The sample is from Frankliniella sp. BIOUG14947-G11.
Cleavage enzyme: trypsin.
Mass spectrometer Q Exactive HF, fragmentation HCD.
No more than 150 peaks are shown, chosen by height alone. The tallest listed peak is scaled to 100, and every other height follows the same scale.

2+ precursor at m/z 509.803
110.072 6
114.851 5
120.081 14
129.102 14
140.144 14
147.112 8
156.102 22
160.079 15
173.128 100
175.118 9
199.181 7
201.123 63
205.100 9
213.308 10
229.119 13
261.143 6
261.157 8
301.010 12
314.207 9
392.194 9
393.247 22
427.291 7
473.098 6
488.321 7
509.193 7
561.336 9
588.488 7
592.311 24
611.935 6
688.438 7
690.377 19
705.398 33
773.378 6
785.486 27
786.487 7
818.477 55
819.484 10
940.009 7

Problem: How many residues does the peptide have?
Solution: Peptide length = 8 residues.

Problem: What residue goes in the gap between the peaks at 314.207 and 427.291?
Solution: The spacing of 113.084 matches leucine or isoleucine (L/I), whose residue mass is 113.084.

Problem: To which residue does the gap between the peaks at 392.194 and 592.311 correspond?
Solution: gap=200.117; residue=lysine (K) with lactylation; residue mass=200.116

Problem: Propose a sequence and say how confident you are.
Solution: SILLK(+72.02)MNK
Posterior probability: 0.90

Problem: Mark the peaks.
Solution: 147.11 (y1), 261.16 (y2), 392.19 (y3), 592.31 (y4), 705.40 (y5), 818.48 (y6), 201.12 (b2), 314.21 (b3), 427.29 (b4), 129.10 (y1-H2O), 173.13 (a2), 819.48 (y6 isotope)

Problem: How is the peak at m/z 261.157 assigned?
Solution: m/z 261.157: y2, the last 2 residues (NK), charge 1+.

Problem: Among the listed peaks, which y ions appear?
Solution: y1, y2, y3, y4, y5 and y6.

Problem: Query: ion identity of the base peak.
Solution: Ion: a2. m/z: 173.128. Corresponds to the first 2 residues (SI), charge 1+, minus CO.